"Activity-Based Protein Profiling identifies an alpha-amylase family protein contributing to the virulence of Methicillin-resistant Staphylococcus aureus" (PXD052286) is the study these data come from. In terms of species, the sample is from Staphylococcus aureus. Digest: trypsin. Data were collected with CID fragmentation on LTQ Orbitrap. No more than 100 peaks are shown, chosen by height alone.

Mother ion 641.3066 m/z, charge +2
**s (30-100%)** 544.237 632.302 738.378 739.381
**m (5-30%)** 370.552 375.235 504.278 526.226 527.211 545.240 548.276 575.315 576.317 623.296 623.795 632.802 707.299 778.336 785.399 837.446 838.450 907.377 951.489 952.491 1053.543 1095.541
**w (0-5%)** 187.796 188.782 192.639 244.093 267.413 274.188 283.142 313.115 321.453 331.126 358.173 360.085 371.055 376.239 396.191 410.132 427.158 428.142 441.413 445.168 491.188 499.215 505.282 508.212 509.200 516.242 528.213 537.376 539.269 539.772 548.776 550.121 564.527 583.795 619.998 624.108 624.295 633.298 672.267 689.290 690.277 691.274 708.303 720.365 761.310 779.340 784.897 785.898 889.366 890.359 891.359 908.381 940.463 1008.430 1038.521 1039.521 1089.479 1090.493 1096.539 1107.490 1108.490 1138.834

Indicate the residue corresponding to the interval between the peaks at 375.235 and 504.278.
The difference is 129.043, which corresponds to glutamate (E), residue mass 129.043.

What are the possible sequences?
#1 DAGSNVYAETVR [99%]

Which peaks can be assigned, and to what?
[(738.378, "y6"), (544.237, "b6"), (632.302, "precursor-H2O++"), (739.381, "y6 isotope"), (575.315, "y5"), (632.802, "precursor-H2O++ isotope"), (951.489, "y8"), (837.446, "y7"), (504.278, "y4"), (527.211, "b6-NH3"), (375.235, "y3"), (548.276, "y10++"), (707.299, "b7"), (778.336, "b8"), (907.377, "b9"), (952.491, "y8 isotope"), (1095.541, "y10"), (526.226, "b6-H2O"), (576.317, "y5 isotope"), (838.450, "y7 isotope"), (545.240, "b6 isotope"), (690.277, "b7-NH3"), (445.168, "b5"), (761.310, "b8-NH3"), (1096.539, "y10 isotope"), (427.158, "b5-H2O"), (1038.521, "y9"), (428.142, "b5-NH3"), (539.269, "y10-H2O++"), (331.126, "b4"), (274.188, "y2"), (1039.521, "y9 isotope"), (708.303, "b7 isotope"), (633.298, "precursor-H2O++ 2nd isotope"), (548.776, "y10++ isotope"), (1107.490, "b11"), (516.242, "a6"), (1008.430, "b10"), (1089.479, "b11-H2O"), (528.213, "b6-NH3 isotope"), (908.381, "b9 isotope"), (779.340, "b8 isotope"), (583.795, "y11++"), (689.290, "b7-H2O"), (1108.490, "b11 isotope"), (539.772, "y10-H2O++ isotope"), (358.173, "int(GSNV)"), (890.359, "b9-NH3"), (505.282, "y4 isotope"), (720.365, "y6-H2O"), (889.366, "b9-H2O"), (691.274, "b7-NH3 isotope"), (376.239, "y3 isotope"), (313.115, "b4-H2O"), (244.093, "b3"), (891.359, "b9-NH3 isotope")]

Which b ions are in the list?
b3, b4, b5, b6, b7, b8, b9, b10 and b11.